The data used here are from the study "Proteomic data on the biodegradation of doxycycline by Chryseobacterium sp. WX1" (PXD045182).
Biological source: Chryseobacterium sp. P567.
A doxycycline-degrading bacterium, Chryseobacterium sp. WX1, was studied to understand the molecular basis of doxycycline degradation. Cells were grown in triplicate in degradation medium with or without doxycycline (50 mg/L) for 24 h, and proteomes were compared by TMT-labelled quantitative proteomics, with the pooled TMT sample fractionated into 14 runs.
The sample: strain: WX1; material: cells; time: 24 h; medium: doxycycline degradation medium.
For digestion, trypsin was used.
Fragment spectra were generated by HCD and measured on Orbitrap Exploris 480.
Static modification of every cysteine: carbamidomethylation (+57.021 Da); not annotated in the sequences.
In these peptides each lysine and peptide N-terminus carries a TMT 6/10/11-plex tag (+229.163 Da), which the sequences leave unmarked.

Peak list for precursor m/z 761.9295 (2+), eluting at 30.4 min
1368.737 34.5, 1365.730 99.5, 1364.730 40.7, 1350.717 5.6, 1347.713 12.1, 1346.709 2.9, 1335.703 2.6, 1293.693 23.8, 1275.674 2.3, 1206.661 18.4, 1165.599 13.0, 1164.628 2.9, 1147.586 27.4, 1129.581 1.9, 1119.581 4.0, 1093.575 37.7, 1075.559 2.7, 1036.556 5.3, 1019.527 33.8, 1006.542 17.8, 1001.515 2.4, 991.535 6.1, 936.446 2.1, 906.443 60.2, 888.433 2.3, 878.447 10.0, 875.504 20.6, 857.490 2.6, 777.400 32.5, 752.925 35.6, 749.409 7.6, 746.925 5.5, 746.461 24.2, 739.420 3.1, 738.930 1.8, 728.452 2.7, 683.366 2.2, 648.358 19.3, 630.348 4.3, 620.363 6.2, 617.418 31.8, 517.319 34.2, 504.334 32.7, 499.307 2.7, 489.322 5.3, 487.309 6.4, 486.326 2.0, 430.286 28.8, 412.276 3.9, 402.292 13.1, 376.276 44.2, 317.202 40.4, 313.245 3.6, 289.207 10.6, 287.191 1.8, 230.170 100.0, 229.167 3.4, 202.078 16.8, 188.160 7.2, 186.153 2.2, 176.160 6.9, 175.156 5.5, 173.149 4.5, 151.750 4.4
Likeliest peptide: SLSMEELQK - 0.50 / SISMEELQK - 0.50
Peak assignments, assuming the first: 230.170 intact tag | 289.207 a(1) | 317.202 b(1) | 376.276 y(1) | 402.292 a(2) | 412.276 b(2)-H2O | 430.286 b(2) | 486.326 y(2)-H2O | 487.309 y(2)-NH3 | 489.322 a(3) | 499.307 b(3)-H2O | 504.334 y(2) | 517.319 b(3) | 617.418 y(3) | 620.363 a(4) | 630.348 b(4)-H2O | 648.358 b(4) | 728.452 y(4)-H2O | 746.461 y(4) | 749.409 a(5) | 752.925 precursor-H2O 2+ | 777.400 b(5) | 857.490 y(5)-H2O | 875.504 y(5) | 878.447 a(6) | 888.433 b(6)-H2O | 906.443 b(6) | 991.535 a(7) | 1001.515 b(7)-H2O | 1006.542 y(6) | 1019.527 b(7) | 1075.559 y(7)-H2O | 1093.575 y(7) | 1129.581 b(8)-H2O | 1147.586 b(8) | 1206.661 y(8)